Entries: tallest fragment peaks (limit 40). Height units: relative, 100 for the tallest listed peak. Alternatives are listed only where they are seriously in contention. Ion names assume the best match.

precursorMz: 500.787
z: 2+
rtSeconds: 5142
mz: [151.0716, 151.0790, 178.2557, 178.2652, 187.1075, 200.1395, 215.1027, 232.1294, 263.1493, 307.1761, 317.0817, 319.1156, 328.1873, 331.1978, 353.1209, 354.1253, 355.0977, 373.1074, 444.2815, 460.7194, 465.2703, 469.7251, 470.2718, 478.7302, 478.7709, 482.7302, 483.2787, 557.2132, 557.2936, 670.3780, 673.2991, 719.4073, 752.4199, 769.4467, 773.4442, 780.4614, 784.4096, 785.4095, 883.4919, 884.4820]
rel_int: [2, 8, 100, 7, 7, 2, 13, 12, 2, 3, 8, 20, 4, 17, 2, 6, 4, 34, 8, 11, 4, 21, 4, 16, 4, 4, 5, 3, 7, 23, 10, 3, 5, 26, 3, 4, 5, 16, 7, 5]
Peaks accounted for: b(7) (769.45); b(6) (670.38); y(3) (331.20); y(2)-NH3 (215.10); y(2) (232.13); y(4) (444.28); b(5) (557.29); b(8) (883.49); b(7)-NH3 (752.42); y(7) (773.44); a(2) (200.14)
Potential peptides:
#1 NLTDLLVNV (0.98)
Mods: none
Formula: C44H77N11O15
Matched intensity: 28%
Backbone bonds with an ion: 5 of 8
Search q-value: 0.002
Source protein: Vascular endothelial growth factor receptor 3 (FLT4, P35916)
Residues: 683-691
Order taken from the database: N1-L2, T3-L5

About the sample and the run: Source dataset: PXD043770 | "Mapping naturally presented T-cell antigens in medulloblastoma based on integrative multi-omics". Sampled organism(s): Homo sapiens. Conditions of this sample: material: brain tumor tissue; clinical group: medulloblastoma; extract: HLA class I immunoprecipitation (W6/32). Data were acquired on peptides that had not been treated with a protease. How were the spectra acquired? On Orbitrap Fusion Lumos, using CID.